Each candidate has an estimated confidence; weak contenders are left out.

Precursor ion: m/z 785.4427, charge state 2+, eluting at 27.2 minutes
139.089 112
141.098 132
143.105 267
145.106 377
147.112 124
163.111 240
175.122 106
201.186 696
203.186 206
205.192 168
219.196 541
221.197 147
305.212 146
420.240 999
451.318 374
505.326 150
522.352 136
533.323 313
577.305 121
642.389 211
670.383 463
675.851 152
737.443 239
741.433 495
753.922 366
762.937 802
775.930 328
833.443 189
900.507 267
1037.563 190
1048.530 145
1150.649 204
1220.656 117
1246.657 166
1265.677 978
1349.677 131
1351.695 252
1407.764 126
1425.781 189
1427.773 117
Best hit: [+304.2054]-DLHYSQAK[+304.2054] [possible]; else [+304.2054]-DIHYSQAK[+304.2054] [possible]
Annotated peaks (top candidate):
b1	420.24
b3	670.38
y1	451.32
b2	533.32
y5	900.51
y4	737.44
a3	642.39
y7	1150.65
y6	1037.56
b4	833.44
a2	505.33
intact tag	305.21
b6	1048.53
y2	522.35

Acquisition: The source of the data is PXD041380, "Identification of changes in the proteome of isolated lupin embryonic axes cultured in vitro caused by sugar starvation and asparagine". Organisms in this study: Lupinus albus and Lupinus mutabilis. Protein cleavage by trypsin. Which instrument? Q Exactive.